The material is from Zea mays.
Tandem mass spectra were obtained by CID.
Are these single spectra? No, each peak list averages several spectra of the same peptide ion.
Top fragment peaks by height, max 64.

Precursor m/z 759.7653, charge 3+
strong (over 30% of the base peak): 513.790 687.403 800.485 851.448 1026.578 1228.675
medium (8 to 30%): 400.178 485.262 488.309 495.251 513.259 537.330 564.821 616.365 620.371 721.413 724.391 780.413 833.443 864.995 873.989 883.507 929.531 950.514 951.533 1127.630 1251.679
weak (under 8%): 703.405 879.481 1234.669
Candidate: GIGN(+0.98)GIPIGAVVTTPEIAQVLTR
Est. probability: 0.99
Could also be: none
PTMs: deamidation on N4; Calculated mass: 2276.2740 Da; Backbone bonds with an ion: 13 of 22; Order not fixed by the main ion series: G1-G5, P7-G9, V20-R23
Marked peaks: {"1026.578": "y9", "513.790": "y9++", "851.448": "b10", "800.485": "y7", "687.403": "y6", "1228.675": "y11", "513.259": "b6", "616.365": "y5", "537.330": "int(PIGAVV)", "485.262": "a6", "929.531": "y8", "950.514": "b11", "1127.630": "y10", "400.178": "b5", "495.251": "b6-H2O", "780.413": "b9", "873.989": "y17-H2O++", "951.533": "b11 iso1", "1251.679": "b14", "488.309": "y4", "833.443": "b10-H2O", "1234.669": "b14-NH3"}